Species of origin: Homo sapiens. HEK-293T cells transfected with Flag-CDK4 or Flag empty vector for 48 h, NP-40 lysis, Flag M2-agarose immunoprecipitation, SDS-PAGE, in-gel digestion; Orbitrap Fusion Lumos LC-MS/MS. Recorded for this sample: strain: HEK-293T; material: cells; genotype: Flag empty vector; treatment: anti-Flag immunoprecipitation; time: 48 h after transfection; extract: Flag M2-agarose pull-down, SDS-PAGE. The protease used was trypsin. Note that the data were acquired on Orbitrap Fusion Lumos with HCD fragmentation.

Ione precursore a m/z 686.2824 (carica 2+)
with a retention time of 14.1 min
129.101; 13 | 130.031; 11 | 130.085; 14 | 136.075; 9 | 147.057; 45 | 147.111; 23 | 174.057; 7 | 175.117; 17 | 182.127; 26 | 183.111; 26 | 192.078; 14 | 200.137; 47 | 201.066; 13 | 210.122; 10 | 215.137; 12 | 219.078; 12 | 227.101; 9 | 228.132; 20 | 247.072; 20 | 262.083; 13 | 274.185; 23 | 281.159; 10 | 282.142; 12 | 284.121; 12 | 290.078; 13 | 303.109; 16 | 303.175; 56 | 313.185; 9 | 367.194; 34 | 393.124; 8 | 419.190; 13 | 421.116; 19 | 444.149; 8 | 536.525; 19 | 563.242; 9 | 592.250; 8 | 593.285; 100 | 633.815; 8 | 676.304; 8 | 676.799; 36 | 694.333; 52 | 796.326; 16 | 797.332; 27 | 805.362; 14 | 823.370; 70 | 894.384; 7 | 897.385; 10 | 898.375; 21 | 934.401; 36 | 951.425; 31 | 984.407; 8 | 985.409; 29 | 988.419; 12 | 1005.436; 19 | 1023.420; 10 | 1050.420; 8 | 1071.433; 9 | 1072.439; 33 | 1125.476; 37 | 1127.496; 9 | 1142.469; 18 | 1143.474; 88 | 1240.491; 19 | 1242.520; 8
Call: MDC[Propionamide]QETPEGYK, very likely
Modifications: propionamide on C3
Elemental formula: C56H86N14O22S2
Matched intensity: 39%
Cleavages seen: 8 of 10
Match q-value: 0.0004
Protein: Filamin-B (FLNB, O75369)
Species: Homo sapiens
Neutral mass: 1370.550 Da
Order not shown by the fragments: P7-E8, G9-Y10
Interpreted peaks:
147.111: y_1
367.194: y_3
593.285: y_5
694.333: y_6
823.370: y_7
951.425: y_8
1125.476: y_9
563.242: y_9^2+
1240.491: y_10
247.072: b_2
421.116: b_3
129.101: y_1-H2O
130.085: y_1-NH3
805.362: y_7-H2O
934.401: y_8-NH3
219.078: a_2
393.124: a_3
284.121: internal PEG
136.075: imm. Y